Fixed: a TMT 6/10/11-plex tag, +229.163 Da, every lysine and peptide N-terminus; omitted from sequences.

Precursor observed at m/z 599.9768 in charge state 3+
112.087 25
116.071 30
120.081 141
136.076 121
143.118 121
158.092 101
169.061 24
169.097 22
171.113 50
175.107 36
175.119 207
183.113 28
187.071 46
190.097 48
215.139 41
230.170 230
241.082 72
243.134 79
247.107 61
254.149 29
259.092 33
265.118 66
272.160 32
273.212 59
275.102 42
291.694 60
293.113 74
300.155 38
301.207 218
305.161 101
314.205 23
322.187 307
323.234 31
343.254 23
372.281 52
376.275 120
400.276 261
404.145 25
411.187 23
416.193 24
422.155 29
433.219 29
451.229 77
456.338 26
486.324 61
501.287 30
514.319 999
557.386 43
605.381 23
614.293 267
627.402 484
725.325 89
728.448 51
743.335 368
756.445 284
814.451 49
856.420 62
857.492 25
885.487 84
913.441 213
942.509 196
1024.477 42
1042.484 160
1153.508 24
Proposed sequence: AVNLEEGIEYEFR, 0.99
Modified residues: only the fixed ones
Monoisotopic mass: 1796.9148 Da
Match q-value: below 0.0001
From protein: Titin (TTN, A0A5F5PKC5)
Residues: 24374-24386
Protein's organism: Equus caballus
Observed mass: 1796.909 Da
Order not shown by the fragments: none
Interpreted peaks: imm. R-NH3 = 112.087, imm. F = 120.081, imm. Y = 136.076, int GI-CO = 143.118, y1-NH3 = 158.092, int EG-H2O = 169.061, int GI = 171.113, y1 = 175.119, int EG = 187.071, int LE-CO = 215.139, whole tag = 230.170, int EE-H2O = 241.082, int LE = 243.134, int EE = 259.092, int EY-CO = 265.118, a1 = 273.212, int EY-H2O = 275.102, int EY = 293.113, int EGI = 300.155, b1 = 301.207, y2-NH3 = 305.161, y2 = 322.187, a2 = 372.281, b2 = 400.276, int EYE-H2O = 404.145, int EYE = 422.155, y3-H2O = 433.219, y3 = 451.229, a3 = 486.324, b3 = 514.319, y4 = 614.293, b4 = 627.402, y5-H2O = 725.325, a5 = 728.448, y5 = 743.335, b5 = 756.445, y6 = 856.420, a6 = 857.492, b6 = 885.487, y7 = 913.441, b7 = 942.509, y8-H2O = 1024.477, y8 = 1042.484, y9-H2O = 1153.508

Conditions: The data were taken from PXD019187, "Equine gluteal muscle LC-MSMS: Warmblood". The biological source of the sample is Equus caballus. Conditions of this sample: strain: Warmblood; material: gluteus medius muscle; mixed groups: myofibrillar myopathy and control horses in one TMT10 set; extract: RIPA buffer protein extract, tryptic peptides. Proteolysis was carried out with trypsin. The experiment used Q Exactive HF as its mass spectrometer.